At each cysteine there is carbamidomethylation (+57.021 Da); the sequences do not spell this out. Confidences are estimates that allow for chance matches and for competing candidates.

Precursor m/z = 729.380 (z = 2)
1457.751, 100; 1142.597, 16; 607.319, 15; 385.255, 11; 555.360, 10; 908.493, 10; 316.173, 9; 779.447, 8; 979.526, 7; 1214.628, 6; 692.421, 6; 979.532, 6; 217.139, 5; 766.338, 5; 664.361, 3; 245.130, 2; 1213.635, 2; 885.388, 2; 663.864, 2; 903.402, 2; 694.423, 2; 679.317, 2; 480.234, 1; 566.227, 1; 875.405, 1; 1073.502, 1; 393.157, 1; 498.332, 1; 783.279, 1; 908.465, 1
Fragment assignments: 385.255 (y3) | 498.332 (y4) | 555.360 (y5) | 692.421 (y6) | 779.447 (y7) | 908.493 (y8) | 979.532 (y9) | 1142.597 (y10) | 1213.635 (y11) | 607.319 (y11²⁺) | 663.864 (y12²⁺) | 245.130 (b2) | 316.173 (b3) | 679.317 (b6) | 766.338 (b7) | 903.402 (b8) | 1073.502 (b10) | 885.388 (b8-H2O) | 217.139 (a2) | 875.405 (a8) | 1457.751 (prec) | 664.361 (y12²⁺ 13C)
Putative IDs:
#1 MIAYAESHGIPIR (confidence 99%)
Molecular formula: C65H104N18O18S
Bond coverage: 10 of 12
Source protein: Argininosuccinate synthase (argG, B2UP27)
Location: 157-169

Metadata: Sample organism: Akkermansia muciniphila ATCC BAA-835. Sample details: strain: ATCC BAA-835; treatment: monoculture; medium: BHI base medium; material: cell pellet; time: 24 h. Digested with trypsin. Instrument: timsTOF Pro.